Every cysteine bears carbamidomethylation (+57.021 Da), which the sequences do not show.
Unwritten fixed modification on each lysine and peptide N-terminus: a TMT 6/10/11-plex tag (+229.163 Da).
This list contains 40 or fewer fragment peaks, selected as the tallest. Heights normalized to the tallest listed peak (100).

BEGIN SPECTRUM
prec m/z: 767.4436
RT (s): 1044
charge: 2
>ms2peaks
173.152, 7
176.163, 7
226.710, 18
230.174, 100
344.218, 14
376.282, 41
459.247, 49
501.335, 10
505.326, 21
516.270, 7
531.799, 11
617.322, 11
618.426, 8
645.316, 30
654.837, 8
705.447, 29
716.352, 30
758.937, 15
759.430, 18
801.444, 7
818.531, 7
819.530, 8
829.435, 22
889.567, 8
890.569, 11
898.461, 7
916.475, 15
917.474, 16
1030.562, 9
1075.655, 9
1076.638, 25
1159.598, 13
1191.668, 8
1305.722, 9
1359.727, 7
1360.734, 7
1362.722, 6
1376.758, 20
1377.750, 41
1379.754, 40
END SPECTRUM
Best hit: NDGEAISIEK (very high)
Modifications: only the fixed ones
Explained intensity: 61%
Backbone bonds with an ion: 9 of 9
Measured neutral mass: 1532.873 Da
Stretches of unproven order: none
Peaks accounted for: intact tag at 230.174, b2 at 459.247, y1 at 376.282, b5 at 716.352, b4 at 645.316, y4 at 705.447, b6 at 829.435, y2 at 505.326, precursor-NH3²⁺ isotope at 759.430, b7 isotope at 917.474, precursor-NH3²⁺ at 758.937, b7 at 916.475, b1 at 344.218, a4 at 617.322, y6 at 889.567, y5 at 818.531, b3 at 516.270, b7-H2O at 898.461, a6 at 801.444

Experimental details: Source species: Arabidopsis thaliana. The study compares the proteome response to endoplasmic reticulum stress, induced by tunicamycin, in seedlings of two Arabidopsis ecotypes (Col and Ler) differing in stress sensitivity, with a bzip28 bzip60 double mutant in the Col background as a further control. Untreated and treated seedlings were analysed in three biological replicates using TMT isobaric labelling, so each run holds a mix of conditions. The digestion used trypsin. Which instrument and fragmentation? Q Exactive and HCD.